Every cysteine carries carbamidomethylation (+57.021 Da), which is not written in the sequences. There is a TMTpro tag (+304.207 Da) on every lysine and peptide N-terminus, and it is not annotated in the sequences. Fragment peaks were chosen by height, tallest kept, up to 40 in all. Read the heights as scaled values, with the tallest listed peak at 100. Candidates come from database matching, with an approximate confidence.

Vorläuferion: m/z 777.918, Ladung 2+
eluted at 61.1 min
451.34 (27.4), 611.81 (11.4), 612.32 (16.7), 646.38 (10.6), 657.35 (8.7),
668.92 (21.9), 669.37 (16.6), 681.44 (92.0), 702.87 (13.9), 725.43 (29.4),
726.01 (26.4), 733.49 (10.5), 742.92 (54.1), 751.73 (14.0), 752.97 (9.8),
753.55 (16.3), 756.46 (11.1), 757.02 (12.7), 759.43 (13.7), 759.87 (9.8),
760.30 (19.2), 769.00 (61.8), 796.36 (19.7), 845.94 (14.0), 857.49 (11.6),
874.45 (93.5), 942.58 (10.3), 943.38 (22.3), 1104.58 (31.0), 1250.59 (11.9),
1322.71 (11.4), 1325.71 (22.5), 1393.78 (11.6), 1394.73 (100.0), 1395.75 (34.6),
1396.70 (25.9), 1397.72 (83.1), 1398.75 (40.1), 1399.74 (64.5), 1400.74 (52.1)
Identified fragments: y1 = 451.34, y3 = 681.44, y4 = 796.36, y5 = 943.38, b3 = 612.32, b4 = 759.43, b5 = 874.45, b7 = 1104.58, parent-H2O++ = 769.00
Call: GSYFDTEK - firm, 99%
Mods: only the fixed ones
Calculated monoisotopic mass: 1553.8223 Da
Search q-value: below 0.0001
Order taken from the database: G1-Y3, T6-E7

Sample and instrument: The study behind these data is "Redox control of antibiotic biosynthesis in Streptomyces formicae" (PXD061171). Biological source: Streptomyces formicae. The sample: material: whole-cell biomass; medium: SFM agar; time: 5 days growth. Digestion enzyme: trypsin. The peptide ions were fragmented by CID; the mass spectrometer was Orbitrap Eclipse. Fragment tolerance: 0.5 m/z.